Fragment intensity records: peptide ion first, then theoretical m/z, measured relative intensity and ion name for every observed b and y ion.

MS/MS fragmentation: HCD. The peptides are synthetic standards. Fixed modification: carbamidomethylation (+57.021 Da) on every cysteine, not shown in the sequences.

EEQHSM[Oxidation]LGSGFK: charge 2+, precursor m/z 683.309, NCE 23
mass_to_charge:1219.505; h:0.18; label:b11 | mass_to_charge:1107.525; h:0.06; label:y10 | mass_to_charge:1072.436; h:0.06; label:b10 |
mass_to_charge:1015.415; h:0.05; label:b9 | mass_to_charge:979.467; h:0.60; label:y9 | mass_to_charge:928.383; h:0.05; label:b8 |
mass_to_charge:871.361; h:0.25; label:b7 | mass_to_charge:842.408; h:0.75; label:y8 | mass_to_charge:758.277; h:0.13; label:b6 |
mass_to_charge:755.376; h:0.22; label:y7 | mass_to_charge:618.788; h:0.42; label:y11^2+ | mass_to_charge:611.242; h:0.16; label:b5 |
mass_to_charge:608.340; h:0.23; label:y6 | mass_to_charge:554.266; h:1.00; label:y10^2+ | mass_to_charge:524.210; h:0.47; label:b4 |
mass_to_charge:495.256; h:0.33; label:y5 | mass_to_charge:490.237; h:0.29; label:y9^2+ | mass_to_charge:438.235; h:0.06; label:y4 |
mass_to_charge:387.151; h:0.23; label:b3 | mass_to_charge:351.203; h:0.18; label:y3 | mass_to_charge:294.181; h:0.07; label:y2 |
mass_to_charge:259.092; h:0.13; label:b2 | mass_to_charge:147.113; h:0.26; label:y1

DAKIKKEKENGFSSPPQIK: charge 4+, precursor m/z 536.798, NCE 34
mass_to_charge:781.912; h:0.09; label:b14^2+ | mass_to_charge:756.425; h:0.27; label:y7 | mass_to_charge:738.396; h:0.12; label:b13^2+ |
mass_to_charge:694.880; h:0.15; label:b12^2+ | mass_to_charge:669.393; h:0.27; label:y6 | mass_to_charge:621.346; h:0.12; label:b11^2+ |
mass_to_charge:592.835; h:0.03; label:b10^2+ | mass_to_charge:582.361; h:1.00; label:y5 | mass_to_charge:556.345; h:0.02; label:b5 |
mass_to_charge:535.814; h:0.04; label:b9^2+ | mass_to_charge:521.611; h:0.04; label:b14^3+ | mass_to_charge:492.600; h:0.07; label:b13^3+ |
mass_to_charge:485.308; h:0.68; label:y4 | mass_to_charge:463.589; h:0.07; label:b12^3+ | mass_to_charge:444.570; h:0.02; label:y12^3+ |
mass_to_charge:428.250; h:0.16; label:b4 | mass_to_charge:407.245; h:0.02; label:b7^2+ | mass_to_charge:388.255; h:0.03; label:y3 |
mass_to_charge:342.724; h:0.02; label:b6^2+ | mass_to_charge:335.200; h:0.04; label:y6^2+ | mass_to_charge:315.166; h:0.09; label:b3 |
mass_to_charge:291.684; h:0.50; label:y5^2+ | mass_to_charge:260.197; h:0.11; label:y2 | mass_to_charge:187.071; h:0.09; label:b2 |
mass_to_charge:147.113; h:0.28; label:y1

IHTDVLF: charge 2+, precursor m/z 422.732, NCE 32
mass_to_charge:679.377; h:0.06; label:b6 | mass_to_charge:566.293; h:0.61; label:b5 | mass_to_charge:467.225; h:0.55; label:b4 |
mass_to_charge:352.198; h:0.10; label:b3 | mass_to_charge:279.170; h:0.05; label:y2 | mass_to_charge:251.150; h:0.52; label:b2 |
mass_to_charge:166.086; h:1.00; label:y1

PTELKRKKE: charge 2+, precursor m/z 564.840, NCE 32
mass_to_charge:1031.621; h:0.15; label:y8 | mass_to_charge:930.573; h:0.21; label:y7 | mass_to_charge:853.525; h:0.10; label:b7 |
mass_to_charge:801.531; h:0.19; label:y6 | mass_to_charge:725.430; h:0.03; label:b6 | mass_to_charge:688.446; h:0.12; label:y5 |
mass_to_charge:560.352; h:0.07; label:y4 | mass_to_charge:516.314; h:0.53; label:y8^2+ | mass_to_charge:491.314; h:1.00; label:b8^2+ |
mass_to_charge:465.790; h:0.12; label:y7^2+ | mass_to_charge:427.266; h:0.04; label:b7^2+ | mass_to_charge:404.250; h:0.04; label:y3 |
mass_to_charge:401.269; h:0.04; label:y6^2+ | mass_to_charge:328.150; h:0.14; label:b3 | mass_to_charge:276.155; h:0.06; label:y2 |
mass_to_charge:199.108; h:0.13; label:b2

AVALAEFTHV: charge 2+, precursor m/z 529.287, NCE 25
mass_to_charge:887.462; h:0.83; label:y8 | mass_to_charge:816.425; h:0.34; label:y7 | mass_to_charge:703.341; h:0.86; label:y6 |
mass_to_charge:632.304; h:0.29; label:y5 | mass_to_charge:555.314; h:0.02; label:b6 | mass_to_charge:503.261; h:0.16; label:y4 |
mass_to_charge:493.769; h:0.03; label:y9^2+ | mass_to_charge:444.235; h:0.14; label:y8^2+ | mass_to_charge:426.271; h:0.08; label:b5 |
mass_to_charge:408.716; h:0.08; label:y7^2+ | mass_to_charge:356.193; h:0.11; label:y3 | mass_to_charge:355.234; h:0.22; label:b4 |
mass_to_charge:352.174; h:0.03; label:y6^2+ | mass_to_charge:255.145; h:0.18; label:y2 | mass_to_charge:242.150; h:1.00; label:b3 |
mass_to_charge:171.113; h:1.00; label:b2